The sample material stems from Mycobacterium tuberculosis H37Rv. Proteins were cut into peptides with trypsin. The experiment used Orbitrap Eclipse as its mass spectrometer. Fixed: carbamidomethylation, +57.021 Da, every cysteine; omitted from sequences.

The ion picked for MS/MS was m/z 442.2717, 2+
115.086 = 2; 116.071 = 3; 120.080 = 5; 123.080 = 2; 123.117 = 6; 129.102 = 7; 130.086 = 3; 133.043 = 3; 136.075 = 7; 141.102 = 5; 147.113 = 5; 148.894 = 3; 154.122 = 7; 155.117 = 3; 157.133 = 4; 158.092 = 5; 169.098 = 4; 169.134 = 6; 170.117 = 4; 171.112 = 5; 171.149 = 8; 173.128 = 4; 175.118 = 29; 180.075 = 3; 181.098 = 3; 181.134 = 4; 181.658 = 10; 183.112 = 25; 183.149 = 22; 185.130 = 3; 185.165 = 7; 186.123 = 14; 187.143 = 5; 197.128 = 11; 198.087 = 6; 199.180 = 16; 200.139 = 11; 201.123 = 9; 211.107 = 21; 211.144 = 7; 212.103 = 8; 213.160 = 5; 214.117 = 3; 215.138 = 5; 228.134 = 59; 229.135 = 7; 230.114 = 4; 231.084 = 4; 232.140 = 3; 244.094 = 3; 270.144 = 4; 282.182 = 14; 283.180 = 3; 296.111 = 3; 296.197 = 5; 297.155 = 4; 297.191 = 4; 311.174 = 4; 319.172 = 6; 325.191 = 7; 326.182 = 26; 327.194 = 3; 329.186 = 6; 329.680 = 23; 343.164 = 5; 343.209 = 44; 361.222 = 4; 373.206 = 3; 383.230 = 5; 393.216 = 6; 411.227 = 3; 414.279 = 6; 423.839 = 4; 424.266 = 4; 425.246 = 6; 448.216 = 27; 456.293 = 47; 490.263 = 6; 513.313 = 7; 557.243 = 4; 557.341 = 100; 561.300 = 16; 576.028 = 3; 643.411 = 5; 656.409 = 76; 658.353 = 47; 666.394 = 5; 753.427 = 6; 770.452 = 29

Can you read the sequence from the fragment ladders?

Precursor m/z 442.2717 at 2+ works out to 882.529 Da neutral mass.

Here is the y series, read from the C-terminus and starting from water plus a proton (19.018):
y1 175.118: +156.100 = R
y3 343.209: +168.091 = possibly A + P
y4 456.293: +113.084 = L/I
y5 557.341: +101.048 = T
y6 656.409: +99.068 = V
y7 770.452: +114.043 = N
What remains between the final y ion and the whole peptide (MH+)? 113.08 = L/I

So far the sequence reads LNVTL{168.091}R, with masses in place of the unread parts. L is written for L/I.

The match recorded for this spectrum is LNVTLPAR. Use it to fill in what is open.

The gap of 168.091 is PA, calculated 168.090.
Total: 882.529 Da calculated, 882.529 Da from the precursor.

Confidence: 99%
Fragment ions: internal-PA-CO at 141.10; y(1)-NH3+ at 158.09; internal-PA at 169.10; internal-VT-CO at 173.13; y(1)+ at 175.12; internal-VT-H2O at 183.11; internal-LP-CO at 183.15; internal-NV-CO at 186.12; internal-TL-CO at 187.14; internal-TL-H2O at 197.13; a(2)+ at 200.14; internal-VT at 201.12; b(2)-NH3+ at 211.11; internal-LP at 211.14; internal-NV at 214.12; internal-TL at 215.14; b(2)+ at 228.13; b(2)+ isotope at 229.14; internal-LPA at 282.18; y(3)-NH3+ at 326.18; y(3)+ at 343.21; internal-TLPA at 383.23; b(4)-NH3+ at 411.23; y(4)+ at 456.29; y(5)+ at 557.34; y(6)+ at 656.41; y(7)-NH3+ at 753.43; y(7)+ at 770.45